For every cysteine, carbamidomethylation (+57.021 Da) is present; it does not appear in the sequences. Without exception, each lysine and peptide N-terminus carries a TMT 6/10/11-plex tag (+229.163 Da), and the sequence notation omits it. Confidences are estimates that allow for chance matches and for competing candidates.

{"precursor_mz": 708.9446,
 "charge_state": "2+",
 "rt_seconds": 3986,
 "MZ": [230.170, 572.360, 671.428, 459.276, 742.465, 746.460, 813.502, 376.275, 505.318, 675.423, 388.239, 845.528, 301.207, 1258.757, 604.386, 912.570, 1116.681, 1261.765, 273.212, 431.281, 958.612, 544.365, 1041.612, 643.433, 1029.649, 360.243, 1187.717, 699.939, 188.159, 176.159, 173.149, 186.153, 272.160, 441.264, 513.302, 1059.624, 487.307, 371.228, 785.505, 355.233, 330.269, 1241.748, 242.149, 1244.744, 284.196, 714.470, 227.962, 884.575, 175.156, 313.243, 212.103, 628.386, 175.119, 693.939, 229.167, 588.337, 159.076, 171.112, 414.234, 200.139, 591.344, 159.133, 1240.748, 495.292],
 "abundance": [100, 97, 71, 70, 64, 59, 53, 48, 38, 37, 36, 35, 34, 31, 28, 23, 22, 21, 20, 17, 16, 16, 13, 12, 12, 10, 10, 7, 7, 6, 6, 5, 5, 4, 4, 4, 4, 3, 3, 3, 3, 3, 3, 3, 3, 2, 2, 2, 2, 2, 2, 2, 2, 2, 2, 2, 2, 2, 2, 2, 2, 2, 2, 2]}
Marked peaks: 159.076 int. SA, 171.112 int. VA, 230.170 intact tag, 242.149 int. VAA, 272.160 int. SAL, 273.212 a(1), 284.196 int. ALV, 301.207 b(1), 355.233 int. ALVA, 360.243 a(2), 371.228 int. SALV, 376.275 y(1), 388.239 b(2), 431.281 a(3), 441.264 b(3)-H2O, 459.276 b(3), 487.307 y(2)-H2O, 505.318 y(2), 544.365 a(4), 572.360 b(4), 604.386 y(3), 643.433 a(5), 671.428 b(5), 675.423 y(4), 699.939 parent-H2O^2+, 714.470 a(6), 742.465 b(6), 746.460 y(5), 785.505 a(7), 813.502 b(7), 845.528 y(6), 884.575 a(8), 912.570 b(8), 958.612 y(7), 1029.649 y(8), 1041.612 b(9), 1116.681 y(9)
Shortlist:
* ASALVAAVEK (prob. 0.99)
Mods: only the fixed ones | Calculated monoisotopic mass: 1415.8754 Da | Explained intensity: 88% | Observed mass: 1415.875 Da | Order taken from the database: none

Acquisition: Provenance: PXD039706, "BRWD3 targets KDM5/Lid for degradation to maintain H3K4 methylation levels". The sample was sourced from Drosophila melanogaster. Recorded for this sample: material: embryos; time: 18-24 h after egg laying; extract: anti-HA immunoprecipitation; mixed conditions: BRWD3-HA IP and Oregon-R control IP, 3 replicates each. Proteins were digested with trypsin. Precursors were fragmented using HCD; instrument: Orbitrap Fusion.